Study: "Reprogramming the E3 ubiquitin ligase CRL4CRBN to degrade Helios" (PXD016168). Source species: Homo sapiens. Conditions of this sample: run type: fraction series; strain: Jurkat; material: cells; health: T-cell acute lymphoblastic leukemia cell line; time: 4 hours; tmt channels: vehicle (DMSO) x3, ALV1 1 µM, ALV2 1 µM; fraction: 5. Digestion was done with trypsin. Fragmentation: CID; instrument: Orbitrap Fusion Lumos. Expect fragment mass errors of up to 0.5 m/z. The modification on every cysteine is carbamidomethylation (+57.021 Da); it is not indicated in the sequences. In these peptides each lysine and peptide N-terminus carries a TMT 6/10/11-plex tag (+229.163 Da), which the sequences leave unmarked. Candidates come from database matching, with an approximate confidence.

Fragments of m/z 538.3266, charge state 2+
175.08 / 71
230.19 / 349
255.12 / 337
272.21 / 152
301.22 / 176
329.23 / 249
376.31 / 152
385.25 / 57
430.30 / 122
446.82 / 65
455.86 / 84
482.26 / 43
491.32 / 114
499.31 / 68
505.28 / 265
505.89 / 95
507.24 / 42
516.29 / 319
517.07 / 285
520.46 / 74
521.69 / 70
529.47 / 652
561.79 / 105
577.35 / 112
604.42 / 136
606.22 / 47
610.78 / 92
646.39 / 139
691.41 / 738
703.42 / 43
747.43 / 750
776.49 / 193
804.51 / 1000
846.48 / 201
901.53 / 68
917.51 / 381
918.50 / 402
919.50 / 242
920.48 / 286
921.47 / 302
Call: VTFNIPR
Probability: 99%
Alternatives: none found
Molecular formula: C47[13C]4H83N12[15N]O12 | Monoisotopic mass: 1074.6389 Da | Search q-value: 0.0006 | Source protein: Nuclear receptor coactivator 6 (NCOA6, Q14686) | Stretches of unproven order: none
Labelled peaks:
m/z 175.08: y1 +R
m/z 272.21: y2 +P
m/z 385.25: y3 +I
m/z 499.31: y4 +N
m/z 646.39: y5 +F
m/z 747.43: y6 +T
m/z 329.23: b1 +V
m/z 430.30: b2 +T
m/z 577.35: b3 +F
m/z 691.41: b4 +N
m/z 804.51: b5 +I
m/z 901.53: b6 +P
m/z 255.12: y2-NH3
m/z 482.26: y4-NH3
m/z 301.22: a1
m/z 776.49: a5
m/z 529.47: parent-H2O 2+